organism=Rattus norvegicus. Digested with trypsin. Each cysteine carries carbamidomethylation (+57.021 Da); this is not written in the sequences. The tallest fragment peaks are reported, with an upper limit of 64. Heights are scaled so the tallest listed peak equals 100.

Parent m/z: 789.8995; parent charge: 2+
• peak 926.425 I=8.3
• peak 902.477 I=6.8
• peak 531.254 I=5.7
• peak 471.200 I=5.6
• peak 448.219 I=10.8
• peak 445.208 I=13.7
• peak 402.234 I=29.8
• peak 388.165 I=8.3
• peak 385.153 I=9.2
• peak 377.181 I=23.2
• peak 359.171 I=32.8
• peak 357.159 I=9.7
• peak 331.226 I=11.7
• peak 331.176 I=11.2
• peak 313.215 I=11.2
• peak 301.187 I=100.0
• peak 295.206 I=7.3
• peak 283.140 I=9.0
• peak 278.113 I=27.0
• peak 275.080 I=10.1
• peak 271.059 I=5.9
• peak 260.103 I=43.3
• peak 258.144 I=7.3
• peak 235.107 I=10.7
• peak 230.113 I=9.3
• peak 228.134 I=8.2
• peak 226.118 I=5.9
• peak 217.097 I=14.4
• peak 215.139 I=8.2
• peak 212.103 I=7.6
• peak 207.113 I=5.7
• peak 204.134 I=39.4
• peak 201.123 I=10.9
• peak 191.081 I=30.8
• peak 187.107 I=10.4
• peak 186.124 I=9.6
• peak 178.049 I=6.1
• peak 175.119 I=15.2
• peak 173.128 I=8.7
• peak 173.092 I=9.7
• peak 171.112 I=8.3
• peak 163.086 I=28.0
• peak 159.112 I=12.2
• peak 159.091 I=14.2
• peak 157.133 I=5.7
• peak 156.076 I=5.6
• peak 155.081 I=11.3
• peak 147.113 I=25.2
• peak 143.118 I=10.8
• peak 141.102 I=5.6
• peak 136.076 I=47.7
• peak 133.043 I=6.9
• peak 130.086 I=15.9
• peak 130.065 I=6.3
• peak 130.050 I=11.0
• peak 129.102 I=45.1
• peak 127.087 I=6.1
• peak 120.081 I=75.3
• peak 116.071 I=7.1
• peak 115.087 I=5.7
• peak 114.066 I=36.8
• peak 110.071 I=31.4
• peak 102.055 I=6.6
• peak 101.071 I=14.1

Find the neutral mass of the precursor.
Applying (m/z − 1.00728) × 2 yields 1577.784 Da.

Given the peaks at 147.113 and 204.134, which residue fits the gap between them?
For a gap of 57.021, the match is glycine (G), with residue mass 57.021.

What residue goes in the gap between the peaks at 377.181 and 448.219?
The interval measures 71.038 and matches alanine (A), residue mass 71.037.

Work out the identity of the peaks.
147.113 y_1+ | 204.134 y_2+ | 301.187 y_3+ | 402.234 y_4+ | 902.477 y_8+ | 191.081 b_1+ | 278.113 b_2+ | 377.181 b_3+ | 448.219 b_4+ | 129.102 y_1-H2O+ | 130.086 y_1-NH3+ | 186.124 y_2-H2O+ | 187.107 y_2-NH3+ | 260.103 b_2-H2O+ | 359.171 b_3-H2O+ | 531.254 b_5-H2O+ | 163.086 a_1+ | 127.087 int. PG-CO | 143.118 int. VA-CO | 155.081 int. PG | 171.112 int. VA | 173.092 int. AT | 212.103 int. TQ-H2O | 215.139 int. IT | 228.134 int. NI | 230.113 int. TQ | 258.144 int. SVA | 275.080 int. CN | 388.165 int. ICN | 101.071 imm Q | 120.081 imm F | 133.043 imm C(cam)

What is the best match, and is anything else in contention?
(+43.01)-FSVATQICNITPGK
Confidence: 90%